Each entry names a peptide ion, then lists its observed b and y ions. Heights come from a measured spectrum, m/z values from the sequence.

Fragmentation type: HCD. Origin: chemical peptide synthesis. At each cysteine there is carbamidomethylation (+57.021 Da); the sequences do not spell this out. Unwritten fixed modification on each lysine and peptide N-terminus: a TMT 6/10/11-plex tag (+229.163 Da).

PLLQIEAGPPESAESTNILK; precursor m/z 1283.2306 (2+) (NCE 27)
[376.2757,608] = y1
[440.3070,261] = b2
[489.3598,348] = y2
[553.3911,478] = b3
[602.4438,87] = y3
[681.4497,565] = b4
[716.4868,87] = y4
[757.9168,87] = y12²⁺
[794.5338,652] = b5
[817.5345,43] = y5
[904.5665,217] = y6
[923.5764,652] = b6
[994.6135,782] = b7
[1033.6091,130] = y7
[1051.6349,999] = b8
[1104.6462,43] = y8
[1191.6782,130] = y9
[1374.7831,87] = b11
[1417.7736,43] = y11
[1514.8263,348] = y12
[1571.8478,261] = y13
[1642.8849,87] = y14
[1771.9275,43] = y15

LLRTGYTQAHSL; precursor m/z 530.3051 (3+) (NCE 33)
[110.0706,539] = immonium H
[132.1019,100] = y1
[219.1339,160] = y2
[306.7234,20] = b3²⁺
[343.2543,20] = b1
[356.1928,60] = y3
[427.2299,10] = y4
[456.3383,10] = b2
[467.2896,10] = b6²⁺
[517.8134,60] = b7²⁺
[581.8427,460] = b8²⁺
[617.3613,999] = b9²⁺
[656.3362,20] = y6
[685.8907,120] = b10²⁺
[1233.7153,20] = b9

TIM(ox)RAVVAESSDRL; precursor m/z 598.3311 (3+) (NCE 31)
[132.1019,70] = y1
[288.2030,999] = y2
[331.2179,70] = b1
[374.2229,260] = b4²⁺
[403.2299,40] = y3
[409.7414,100] = b5²⁺
[444.3019,90] = b2
[459.2756,80] = b6²⁺
[490.2620,50] = y4
[508.8098,180] = b7²⁺
[544.3284,100] = b8²⁺
[601.8280,80] = y11²⁺
[608.8497,509] = b9²⁺
[652.3657,120] = b10²⁺
[695.8817,90] = b11²⁺
[706.3366,190] = y6
[731.8878,40] = y13²⁺
[753.3952,639] = b12²⁺
[777.3737,300] = y7
[876.4421,200] = y8
[975.5106,90] = y9
[1046.5476,130] = y10